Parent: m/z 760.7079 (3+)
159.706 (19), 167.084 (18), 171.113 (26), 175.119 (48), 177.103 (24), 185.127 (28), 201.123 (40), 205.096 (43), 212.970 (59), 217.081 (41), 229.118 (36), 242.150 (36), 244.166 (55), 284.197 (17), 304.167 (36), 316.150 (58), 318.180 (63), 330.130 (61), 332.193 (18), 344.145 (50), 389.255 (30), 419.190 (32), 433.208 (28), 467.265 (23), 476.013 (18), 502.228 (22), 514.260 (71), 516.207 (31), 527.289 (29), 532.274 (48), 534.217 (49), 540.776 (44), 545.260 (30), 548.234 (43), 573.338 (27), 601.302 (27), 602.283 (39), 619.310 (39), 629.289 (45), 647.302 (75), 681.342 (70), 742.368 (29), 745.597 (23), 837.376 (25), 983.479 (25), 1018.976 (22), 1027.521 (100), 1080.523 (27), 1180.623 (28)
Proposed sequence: SEVLPTEYPPSPPAPDVMEPK [90%]
Mods: none
Elemental formula: C103H158N22O34S
Share of listed intensity explained: 17%
Bonds covered: 6 of 20
Measured neutral mass: 2279.102 Da
Fragment assignments:
159.706 19 n/a
167.084 18 n/a
171.113 26 n/a
175.119 48 n/a
177.103 24 n/a
185.127 28 n/a
201.123 40 n/a
205.096 43 n/a
212.970 59 n/a
217.081 41 b2
229.118 36 n/a
242.150 36 n/a
244.166 55 y2
284.197 17 n/a
304.167 36 n/a
316.150 58 b3
318.180 63 n/a
330.130 61 n/a
332.193 18 n/a
344.145 50 n/a
389.255 30 n/a
419.190 32 n/a
433.208 28 n/a
467.265 23 n/a
476.013 18 n/a
502.228 22 n/a
514.260 71 n/a
516.207 31 n/a
527.289 29 n/a
532.274 48 n/a
534.217 49 n/a
540.776 44 y10(2+)
545.260 30 n/a
548.234 43 n/a
573.338 27 n/a
601.302 27 n/a
602.283 39 n/a
619.310 39 n/a
629.289 45 n/a
647.302 75 n/a
681.342 70 y13(2+)
742.368 29 n/a
745.597 23 n/a
837.376 25 n/a
983.479 25 y9
1018.976 22 n/a
1027.521 100 n/a
1080.523 27 y10
1180.623 28 n/a

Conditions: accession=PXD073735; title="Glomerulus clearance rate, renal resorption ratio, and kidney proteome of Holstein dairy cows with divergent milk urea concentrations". The origin of the sample is Bos taurus. Digestion: trypsin. Instrument used: Q Exactive HF.